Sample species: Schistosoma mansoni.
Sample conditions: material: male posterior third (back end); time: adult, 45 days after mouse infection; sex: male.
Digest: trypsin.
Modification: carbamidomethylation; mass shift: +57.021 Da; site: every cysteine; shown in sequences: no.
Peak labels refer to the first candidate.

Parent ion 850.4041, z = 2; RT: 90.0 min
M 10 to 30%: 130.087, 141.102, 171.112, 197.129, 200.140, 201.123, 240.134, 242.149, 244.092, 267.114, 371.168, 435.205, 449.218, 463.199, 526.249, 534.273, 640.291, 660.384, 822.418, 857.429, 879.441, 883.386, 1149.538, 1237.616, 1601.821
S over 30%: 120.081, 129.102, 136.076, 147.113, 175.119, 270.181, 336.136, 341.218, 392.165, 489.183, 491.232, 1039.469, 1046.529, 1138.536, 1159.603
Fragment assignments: y1 (147.113), y4 (526.249), y5 (640.291), y7 (883.386), y9 (1039.469), y10 (1138.536), y11 (1237.616), b4 (463.199), y1-H2O (129.102), y1-NH3 (130.087), a2 (141.102), a4 (435.205), internal PM[Oxidation]F (392.165), internal PM[Oxidation]FV (491.232), immonium F (120.081), immonium Y (136.076)
Possible identities:
  APM[Oxidation]FVVGVNENSYEK: 0.85
  AP[Oxidation]MFVVGVNENSYEK: 0.15
Modified residues: oxidation on M3
Molecular formula: C75H114N18O25S
Error: +0.8 ppm
Intensity explained: 49%
Bond coverage: 7 of 14
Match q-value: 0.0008
Observed mass: 1698.794 Da